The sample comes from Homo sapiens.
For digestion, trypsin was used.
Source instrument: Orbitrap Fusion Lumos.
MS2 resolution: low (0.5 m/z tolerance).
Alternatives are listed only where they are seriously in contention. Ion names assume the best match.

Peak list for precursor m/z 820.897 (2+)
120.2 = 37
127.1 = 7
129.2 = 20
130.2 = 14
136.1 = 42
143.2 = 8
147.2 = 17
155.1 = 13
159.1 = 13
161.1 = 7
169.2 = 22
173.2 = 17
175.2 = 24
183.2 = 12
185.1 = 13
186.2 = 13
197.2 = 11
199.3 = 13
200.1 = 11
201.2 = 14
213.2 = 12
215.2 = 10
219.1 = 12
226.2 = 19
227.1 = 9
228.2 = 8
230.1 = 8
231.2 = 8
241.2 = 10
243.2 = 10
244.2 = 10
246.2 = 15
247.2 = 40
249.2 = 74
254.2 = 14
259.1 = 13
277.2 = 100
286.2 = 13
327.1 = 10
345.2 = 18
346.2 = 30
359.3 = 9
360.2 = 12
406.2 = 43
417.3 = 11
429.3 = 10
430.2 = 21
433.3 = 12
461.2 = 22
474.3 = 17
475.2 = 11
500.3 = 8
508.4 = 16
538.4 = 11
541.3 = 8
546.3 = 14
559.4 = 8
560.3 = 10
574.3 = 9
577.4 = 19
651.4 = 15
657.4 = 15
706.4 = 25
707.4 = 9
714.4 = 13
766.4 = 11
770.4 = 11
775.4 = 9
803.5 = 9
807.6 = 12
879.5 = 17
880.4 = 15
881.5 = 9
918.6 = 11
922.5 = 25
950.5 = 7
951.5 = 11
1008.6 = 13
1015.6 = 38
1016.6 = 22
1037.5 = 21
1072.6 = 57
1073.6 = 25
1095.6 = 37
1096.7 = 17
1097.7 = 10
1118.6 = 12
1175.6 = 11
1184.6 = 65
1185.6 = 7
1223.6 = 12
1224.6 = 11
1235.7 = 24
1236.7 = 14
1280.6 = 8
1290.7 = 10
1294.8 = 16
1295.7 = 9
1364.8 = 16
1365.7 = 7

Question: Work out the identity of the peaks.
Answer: {"147.2": "y1+", "246.2": "y2+", "359.3": "y3+", "474.3": "y4+", "577.4": "y5+", "706.4": "y6+", "918.6": "y8+", "1015.6": "y9+", "508.4": "y9++", "1072.6": "y10+", "1235.7": "y11+", "1364.8": "y12+", "277.2": "b2+", "406.2": "b3+", "559.4": "y5-H2O+", "259.1": "b2-H2O+", "249.2": "a2+", "541.3": "a4+", "136.1": "imm Y", "707.4": "y6+ isotope", "1016.6": "y9+ isotope", "1073.6": "y10+ isotope", "1236.7": "y11+ isotope", "1365.7": "y12+ isotope"}

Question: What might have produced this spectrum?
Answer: FEEYGPVIECDIVK 99%